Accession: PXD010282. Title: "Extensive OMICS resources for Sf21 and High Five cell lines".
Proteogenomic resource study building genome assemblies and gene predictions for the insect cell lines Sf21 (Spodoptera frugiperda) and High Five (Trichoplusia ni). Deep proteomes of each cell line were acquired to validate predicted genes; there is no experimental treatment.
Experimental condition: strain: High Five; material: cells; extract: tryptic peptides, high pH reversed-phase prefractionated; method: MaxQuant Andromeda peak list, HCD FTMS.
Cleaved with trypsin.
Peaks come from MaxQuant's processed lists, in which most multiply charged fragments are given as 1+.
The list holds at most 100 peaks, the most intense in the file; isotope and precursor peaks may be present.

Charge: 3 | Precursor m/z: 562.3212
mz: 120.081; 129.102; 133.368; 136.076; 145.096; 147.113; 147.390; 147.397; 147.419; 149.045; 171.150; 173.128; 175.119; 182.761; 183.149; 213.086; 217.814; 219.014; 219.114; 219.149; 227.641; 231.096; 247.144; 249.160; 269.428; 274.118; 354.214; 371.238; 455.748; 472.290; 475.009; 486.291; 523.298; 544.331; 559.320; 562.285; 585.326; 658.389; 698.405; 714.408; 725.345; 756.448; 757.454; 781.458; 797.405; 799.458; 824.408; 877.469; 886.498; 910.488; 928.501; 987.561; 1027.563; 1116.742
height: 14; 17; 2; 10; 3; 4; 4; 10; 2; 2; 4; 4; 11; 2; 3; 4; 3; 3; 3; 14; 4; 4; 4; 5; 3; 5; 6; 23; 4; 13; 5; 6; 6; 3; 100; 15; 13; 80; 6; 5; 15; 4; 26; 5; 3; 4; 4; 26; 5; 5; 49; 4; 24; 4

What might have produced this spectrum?
- VKEDLITEVVSTPVR | 98%

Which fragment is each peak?
mz,ion
175.119,y1
213.086,internal TE-H2O
227.641,y4-H2O^2
231.096,internal TE
354.214,y3-NH3
371.238,y3
455.748,b8-H2O^2
472.290,y4
559.320,y5
585.326,b5
658.389,y6
698.405,b6
757.454,y7
781.458,b7-H2O
799.458,b7
886.498,y8
910.488,b8-H2O
928.501,b8
987.561,y9
1027.563,b9